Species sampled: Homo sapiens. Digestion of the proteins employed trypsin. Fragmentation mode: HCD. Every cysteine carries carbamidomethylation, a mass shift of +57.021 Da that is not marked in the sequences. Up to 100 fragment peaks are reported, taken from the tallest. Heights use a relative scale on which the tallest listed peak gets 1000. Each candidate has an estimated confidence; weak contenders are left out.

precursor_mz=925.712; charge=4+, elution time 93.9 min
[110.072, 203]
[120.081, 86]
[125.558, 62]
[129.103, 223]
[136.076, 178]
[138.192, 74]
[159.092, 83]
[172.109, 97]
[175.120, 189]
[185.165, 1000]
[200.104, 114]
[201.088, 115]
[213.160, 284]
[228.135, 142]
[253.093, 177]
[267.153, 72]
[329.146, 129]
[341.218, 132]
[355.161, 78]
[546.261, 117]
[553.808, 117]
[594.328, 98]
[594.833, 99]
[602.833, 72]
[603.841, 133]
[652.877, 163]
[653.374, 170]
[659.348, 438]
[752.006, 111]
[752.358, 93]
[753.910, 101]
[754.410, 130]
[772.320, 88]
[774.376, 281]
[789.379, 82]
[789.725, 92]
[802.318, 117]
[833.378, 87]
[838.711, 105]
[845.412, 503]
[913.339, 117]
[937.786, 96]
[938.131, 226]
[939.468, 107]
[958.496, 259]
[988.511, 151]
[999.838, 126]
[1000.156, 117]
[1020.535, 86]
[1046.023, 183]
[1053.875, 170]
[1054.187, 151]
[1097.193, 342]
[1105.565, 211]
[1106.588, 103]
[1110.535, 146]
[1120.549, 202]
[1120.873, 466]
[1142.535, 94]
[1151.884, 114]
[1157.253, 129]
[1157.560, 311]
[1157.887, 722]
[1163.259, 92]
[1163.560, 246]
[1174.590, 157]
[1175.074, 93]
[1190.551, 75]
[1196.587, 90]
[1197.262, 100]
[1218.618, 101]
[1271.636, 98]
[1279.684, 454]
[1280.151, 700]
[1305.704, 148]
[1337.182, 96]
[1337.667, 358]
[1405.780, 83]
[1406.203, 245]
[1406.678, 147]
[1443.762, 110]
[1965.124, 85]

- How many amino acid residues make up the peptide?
  30 amino acid residues.

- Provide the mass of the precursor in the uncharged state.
  3698.819 Da, from (m/z − 1.00728) × 4.

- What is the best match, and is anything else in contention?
    LVQAEYWHDPIKEDVYRN(deam)HSIFLADINQER [very likely]

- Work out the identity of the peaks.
  175.12 [y1], 546.26 [y4], 659.35 [y5], 774.38 [y6], 845.41 [y7], 958.50 [y8], 1105.57 [y9], 988.51 [y16^2+], 1046.02 [y17^2+], 1110.54 [y18^2+], 1174.59 [y19^2+], 1337.18 [y22^2+], 1120.55 [y27^3+], 213.16 [b2], 341.22 [b3], 1142.54 [b9], 185.17 [a2], 329.15 [internal QAE], 110.07 [imm. H], 120.08 [imm. F], 136.08 [imm. Y], 159.09 [imm. W]

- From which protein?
  Palmitoyl-protein thioesterase 1 (PPT1, P50897), residues 180 to 209.

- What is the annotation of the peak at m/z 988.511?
  Peak m/z 988.511 -> y16^2+: the last 16 residues (VYRNHSIFLADINQER), charge 2+.

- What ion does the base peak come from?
  What appears at m/z 185.165 is a2, namely the first 2 residues (LV), charge 1+, minus CO.

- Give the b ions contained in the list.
  b2, b3 and b9.